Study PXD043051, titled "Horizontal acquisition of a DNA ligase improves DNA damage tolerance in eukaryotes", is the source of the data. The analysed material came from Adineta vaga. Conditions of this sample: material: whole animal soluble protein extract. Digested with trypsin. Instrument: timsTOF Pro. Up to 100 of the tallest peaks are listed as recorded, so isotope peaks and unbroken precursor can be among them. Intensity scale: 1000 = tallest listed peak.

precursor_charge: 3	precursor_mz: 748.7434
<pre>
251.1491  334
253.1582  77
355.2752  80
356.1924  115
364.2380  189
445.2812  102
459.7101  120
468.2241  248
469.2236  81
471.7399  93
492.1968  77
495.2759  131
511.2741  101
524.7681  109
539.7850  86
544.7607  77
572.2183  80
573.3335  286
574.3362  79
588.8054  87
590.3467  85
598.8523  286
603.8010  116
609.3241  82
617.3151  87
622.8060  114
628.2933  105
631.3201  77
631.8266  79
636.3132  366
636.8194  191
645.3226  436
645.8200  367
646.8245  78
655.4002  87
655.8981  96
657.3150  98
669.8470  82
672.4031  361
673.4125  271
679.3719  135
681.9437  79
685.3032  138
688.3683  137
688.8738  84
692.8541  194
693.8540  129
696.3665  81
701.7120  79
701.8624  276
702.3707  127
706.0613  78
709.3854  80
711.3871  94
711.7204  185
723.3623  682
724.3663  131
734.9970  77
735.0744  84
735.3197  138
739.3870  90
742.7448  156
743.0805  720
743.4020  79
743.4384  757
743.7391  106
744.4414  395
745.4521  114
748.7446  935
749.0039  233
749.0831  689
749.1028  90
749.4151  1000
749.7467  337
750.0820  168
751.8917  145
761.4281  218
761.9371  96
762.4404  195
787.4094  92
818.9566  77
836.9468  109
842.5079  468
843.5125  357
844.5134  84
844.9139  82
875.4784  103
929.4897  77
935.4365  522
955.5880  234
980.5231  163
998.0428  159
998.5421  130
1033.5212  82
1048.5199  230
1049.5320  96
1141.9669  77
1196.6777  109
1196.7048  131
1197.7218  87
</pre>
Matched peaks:
- 445.2812: y4+
- 573.3335: y5+
- 672.4031: y6+
- 743.4384: y7+
- 842.5079: y8+
- 955.5880: y9+
- 1196.7048: y12+
- 598.8523: y12++
- 655.4002: y13++
- 761.4281: y15++
- 875.4784: y17++
- 251.1491: b2+
- 364.2380: b3+
- 495.2759: b4+
- 609.3241: b5+
- 723.3623: b6+
- 935.4365: b8+
- 468.2241: b8++
- 1048.5199: b9+
- 524.7681: b9++
- 603.8010: b11++
- 645.3226: b12++
- 701.8624: b13++
- 590.3467: y12-NH3++
- 459.7101: b8-NH3++
- 544.7607: b10-NH3++
- 636.3132: b12-H2O++
- 692.8541: b13-H2O++
- 742.7448: parent-H2O+++
- 743.0805: parent-NH3+++
- 748.7446: parent+++
- 356.1924: AVQG internal
- 574.3362: y5+ iso1
- 636.8194: b12-H2O++ iso1
- 645.8200: b12++ iso1
- 655.8981: y13++ iso1
- 673.4125: y6+ iso1
- 702.3707: b13++ iso1
- 724.3663: b6+ iso1
- 744.4414: y7+ iso1
- 749.0831: parent+++ iso1
- 749.4151: parent+++ iso2
- 749.7467: parent+++ iso3
- 843.5125: y8+ iso1
- 844.5134: y8+ iso2
- 1049.5320: b9+ iso1
ID: LHIMNNPDIGTT(-h2o)LVAVQGLQK
Confidence: likely, 80%
Runners-up: LHIMNNPDIGT(-h2o)TLVAVQGLQK [unlikely, 10%]